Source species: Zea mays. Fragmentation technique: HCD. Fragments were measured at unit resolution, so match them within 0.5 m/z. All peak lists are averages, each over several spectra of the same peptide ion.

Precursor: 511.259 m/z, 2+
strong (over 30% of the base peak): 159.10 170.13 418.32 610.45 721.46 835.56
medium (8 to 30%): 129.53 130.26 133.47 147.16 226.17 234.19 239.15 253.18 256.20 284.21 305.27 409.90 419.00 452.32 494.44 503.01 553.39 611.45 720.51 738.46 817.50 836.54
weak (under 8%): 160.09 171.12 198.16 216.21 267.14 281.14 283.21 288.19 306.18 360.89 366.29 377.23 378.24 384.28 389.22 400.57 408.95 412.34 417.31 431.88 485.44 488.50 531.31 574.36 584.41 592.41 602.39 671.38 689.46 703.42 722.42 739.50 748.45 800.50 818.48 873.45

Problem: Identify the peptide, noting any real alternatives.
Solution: WPQGTFASK, secure, 99%

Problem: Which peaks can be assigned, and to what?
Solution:
  147.16 y1
  216.21 y2-H2O
  234.19 y2
  256.20 a2
  284.21 b2
  288.19 y3-NH3
  305.27 y3
  384.28 a3
  412.34 b3
  418.32 y8^2+
  452.32 y4
  553.39 y5
  592.41 y6-H2O
  610.45 y6
  611.45 y6 M+1
  689.46 a6
  720.51 y7-H2O
  721.46 y7-NH3
  722.42 y7-NH3 M+1
  738.46 y7
  739.50 y7 M+1
  817.50 y8-H2O
  835.56 y8
  836.54 y8 M+1

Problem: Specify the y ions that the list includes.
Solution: y1, y2, y3, y4, y5, y6, y7 and y8.

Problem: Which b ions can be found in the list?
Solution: b2 and b3.

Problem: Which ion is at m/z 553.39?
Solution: m/z 553.39 is assigned as y5, that is, the last 5 residues (TFASK), charge 1+.